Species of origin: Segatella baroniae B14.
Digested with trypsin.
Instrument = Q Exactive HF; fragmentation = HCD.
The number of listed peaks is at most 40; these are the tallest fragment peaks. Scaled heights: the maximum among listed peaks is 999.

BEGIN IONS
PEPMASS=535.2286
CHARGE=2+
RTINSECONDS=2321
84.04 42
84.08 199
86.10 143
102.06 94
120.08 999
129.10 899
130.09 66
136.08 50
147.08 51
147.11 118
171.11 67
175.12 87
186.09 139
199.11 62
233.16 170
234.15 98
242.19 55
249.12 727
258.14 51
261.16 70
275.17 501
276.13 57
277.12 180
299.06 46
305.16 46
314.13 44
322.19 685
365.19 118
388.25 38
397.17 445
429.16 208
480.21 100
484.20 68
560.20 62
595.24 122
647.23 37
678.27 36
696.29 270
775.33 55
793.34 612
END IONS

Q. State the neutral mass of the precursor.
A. By the relation M = (m/z − 1.00728) × 2, M is 1068.443 Da.

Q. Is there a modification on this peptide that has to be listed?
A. No, none to report.

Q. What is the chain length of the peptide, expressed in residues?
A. Its length is 9 residues.

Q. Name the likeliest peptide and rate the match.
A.
#1 FEPTDDMSK (confidence 0.99)

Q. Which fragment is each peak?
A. 147.11 is y1; 234.15 is y2; 365.19 is y3; 480.21 is y4; 595.24 is y5; 696.29 is y6; 793.34 is y7; 397.17 is y7(2+); 277.12 is b2; 129.10 is y1-H2O; 130.09 is y1-NH3; 678.27 is y6-H2O; 775.33 is y7-H2O; 249.12 is a2; 171.11 is int(PT-CO); 199.11 is int(PT); 314.13 is int(PTD); 429.16 is int(PTDD); 560.20 is int(PTDDM); 84.04 is Imm-E-H2O; 84.08 is Imm-K-NH3; 102.06 is Imm-E; 120.08 is Imm-F

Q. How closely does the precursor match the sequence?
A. A theoretical m/z of 535.2290 puts the error at -0.7 ppm.